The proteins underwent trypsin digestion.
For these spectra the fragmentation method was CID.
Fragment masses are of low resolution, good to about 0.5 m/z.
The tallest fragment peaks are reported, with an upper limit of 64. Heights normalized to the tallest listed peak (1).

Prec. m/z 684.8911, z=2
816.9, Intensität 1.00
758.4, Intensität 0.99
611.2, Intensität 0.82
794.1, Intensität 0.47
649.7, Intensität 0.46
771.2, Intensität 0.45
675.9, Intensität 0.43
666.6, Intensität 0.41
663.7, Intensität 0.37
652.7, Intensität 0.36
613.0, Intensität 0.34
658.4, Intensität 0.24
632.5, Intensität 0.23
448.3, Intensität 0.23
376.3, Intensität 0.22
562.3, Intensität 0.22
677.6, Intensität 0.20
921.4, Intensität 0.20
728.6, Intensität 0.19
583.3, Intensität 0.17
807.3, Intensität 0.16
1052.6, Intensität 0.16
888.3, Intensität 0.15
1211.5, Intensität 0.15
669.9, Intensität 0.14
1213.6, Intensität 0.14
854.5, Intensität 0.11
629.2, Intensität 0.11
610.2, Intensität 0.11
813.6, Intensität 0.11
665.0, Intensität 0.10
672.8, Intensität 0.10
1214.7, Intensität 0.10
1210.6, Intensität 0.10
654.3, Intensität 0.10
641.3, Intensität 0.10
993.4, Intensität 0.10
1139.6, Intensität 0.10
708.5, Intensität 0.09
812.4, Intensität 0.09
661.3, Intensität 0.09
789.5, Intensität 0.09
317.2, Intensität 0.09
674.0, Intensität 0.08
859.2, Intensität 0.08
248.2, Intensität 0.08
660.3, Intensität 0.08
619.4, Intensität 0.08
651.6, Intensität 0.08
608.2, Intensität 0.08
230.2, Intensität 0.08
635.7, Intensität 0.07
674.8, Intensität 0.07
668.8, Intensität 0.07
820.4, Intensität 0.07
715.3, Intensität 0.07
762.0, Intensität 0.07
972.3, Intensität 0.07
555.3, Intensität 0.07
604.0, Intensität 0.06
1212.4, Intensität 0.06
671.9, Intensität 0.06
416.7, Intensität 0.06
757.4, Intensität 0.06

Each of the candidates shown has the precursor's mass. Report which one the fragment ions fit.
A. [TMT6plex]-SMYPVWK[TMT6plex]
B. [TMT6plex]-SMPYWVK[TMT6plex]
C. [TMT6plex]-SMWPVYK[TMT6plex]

[TMT6plex]-SMYPVWK[TMT6plex], option A. b and y ions that find a matching peak: 12 for A, 8 for B and 6 for C.

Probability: 0.99
Marked peaks:
376.3 → y1
562.3 → y2
661.3 → y3
758.4 → y4
921.4 → y5
1052.6 → y6
317.2 → b1
448.3 → b2
611.2 → b3
708.5 → b4
807.3 → b5
993.4 → b6
789.5 → b5-H2O
583.3 → a3
675.9 → precursor-H2O++